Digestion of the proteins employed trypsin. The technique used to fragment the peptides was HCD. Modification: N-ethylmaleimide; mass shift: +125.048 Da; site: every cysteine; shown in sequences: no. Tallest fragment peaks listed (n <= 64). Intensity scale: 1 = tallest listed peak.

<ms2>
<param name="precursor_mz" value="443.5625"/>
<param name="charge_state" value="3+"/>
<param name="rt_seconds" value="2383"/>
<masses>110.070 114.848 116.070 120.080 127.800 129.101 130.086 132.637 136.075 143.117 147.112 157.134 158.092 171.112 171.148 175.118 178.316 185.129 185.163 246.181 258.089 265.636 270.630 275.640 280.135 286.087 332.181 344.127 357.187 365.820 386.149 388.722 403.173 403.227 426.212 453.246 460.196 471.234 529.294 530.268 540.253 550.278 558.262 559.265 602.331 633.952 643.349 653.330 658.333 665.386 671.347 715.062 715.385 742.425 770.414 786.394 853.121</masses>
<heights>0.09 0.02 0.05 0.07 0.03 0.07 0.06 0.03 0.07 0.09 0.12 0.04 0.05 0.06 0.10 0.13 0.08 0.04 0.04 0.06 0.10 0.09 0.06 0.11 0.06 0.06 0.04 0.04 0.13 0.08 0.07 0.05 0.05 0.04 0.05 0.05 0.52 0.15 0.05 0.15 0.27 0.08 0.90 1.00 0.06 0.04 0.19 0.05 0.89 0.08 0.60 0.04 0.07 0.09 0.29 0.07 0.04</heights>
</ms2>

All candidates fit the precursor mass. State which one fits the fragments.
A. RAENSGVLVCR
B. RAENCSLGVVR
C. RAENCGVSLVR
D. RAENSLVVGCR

D, sequence RAENSLVVGCR. The counts of b and y ions that match are 5 for A, 3 for B, 3 for C and 11 for D.

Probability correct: 99%
Fragment matches: 158.092 -> y1-NH3; 175.118 -> y1; 258.089 -> internal GC-CO; 270.630 -> b5-H2O^2+; 280.135 -> y4^2+; 286.087 -> internal GC; 357.187 -> b3; 386.149 -> y2-NH3; 403.173 -> y2; 460.196 -> y3; 471.234 -> b4; 530.268 -> a5; 540.253 -> b5-H2O; 558.262 -> b5; 559.265 -> y4; 643.349 -> a6; 653.330 -> b6-H2O; 658.333 -> y5; 671.347 -> b6; 742.425 -> a7; 770.414 -> b7